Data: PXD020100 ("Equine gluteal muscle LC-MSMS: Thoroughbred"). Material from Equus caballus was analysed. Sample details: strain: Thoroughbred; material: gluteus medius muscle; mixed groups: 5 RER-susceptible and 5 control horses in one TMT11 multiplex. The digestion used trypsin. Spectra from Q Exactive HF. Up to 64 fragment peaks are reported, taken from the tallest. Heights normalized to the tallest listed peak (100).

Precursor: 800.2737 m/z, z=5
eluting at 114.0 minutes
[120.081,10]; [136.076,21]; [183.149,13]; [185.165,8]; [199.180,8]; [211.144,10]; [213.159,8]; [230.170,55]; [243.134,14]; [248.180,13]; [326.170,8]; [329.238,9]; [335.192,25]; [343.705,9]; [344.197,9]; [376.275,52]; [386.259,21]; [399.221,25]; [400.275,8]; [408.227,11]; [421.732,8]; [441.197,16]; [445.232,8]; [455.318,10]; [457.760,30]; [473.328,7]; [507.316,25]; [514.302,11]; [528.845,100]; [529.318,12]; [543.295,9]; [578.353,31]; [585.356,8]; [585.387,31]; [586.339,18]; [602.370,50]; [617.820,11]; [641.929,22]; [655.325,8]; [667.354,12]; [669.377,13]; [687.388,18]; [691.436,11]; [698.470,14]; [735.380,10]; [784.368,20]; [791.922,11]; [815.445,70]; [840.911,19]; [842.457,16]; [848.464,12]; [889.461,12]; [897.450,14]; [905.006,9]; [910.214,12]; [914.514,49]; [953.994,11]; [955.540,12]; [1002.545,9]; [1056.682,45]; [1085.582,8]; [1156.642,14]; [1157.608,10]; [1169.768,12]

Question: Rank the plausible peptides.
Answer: (tmt)-VAEGTQVIELPFK(tmt)GDDITMVLILPK(tmt)PEK(tmt) (prob. 0.99)

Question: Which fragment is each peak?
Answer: 120.081 -> F immonium, 183.149 -> int. LP-CO, 185.165 -> int. VI-CO, 211.144 -> int. LP, 213.159 -> int. VI, 230.170 -> cleaved tag, 243.134 -> int. IE, 329.238 -> b1+, 376.275 -> y1+, 400.275 -> b2+, 455.318 -> int. PK(tmt), 528.845 -> y5++, 529.318 -> b3+, 585.387 -> y6++, 586.339 -> b4+, 602.370 -> y3+, 641.929 -> y7++, 669.377 -> b5-H2O+, 687.388 -> b5+, 698.470 -> y8++, 815.445 -> b6+, 889.461 -> int. PFK(tmt)GDD, 910.214 -> y18+++, 914.514 -> b7+, 1056.682 -> y5+, 1156.642 -> b9+, 1169.768 -> y6+

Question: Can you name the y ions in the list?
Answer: y1, y3, y5, y6, y7, y8 and y18.

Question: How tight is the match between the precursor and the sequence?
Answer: Expected m/z 800.2752; deviation -1.9 ppm.

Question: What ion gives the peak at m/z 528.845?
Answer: The ion y5++ accounts for m/z 528.845: the last 5 residues (PKPEK), charge 2+.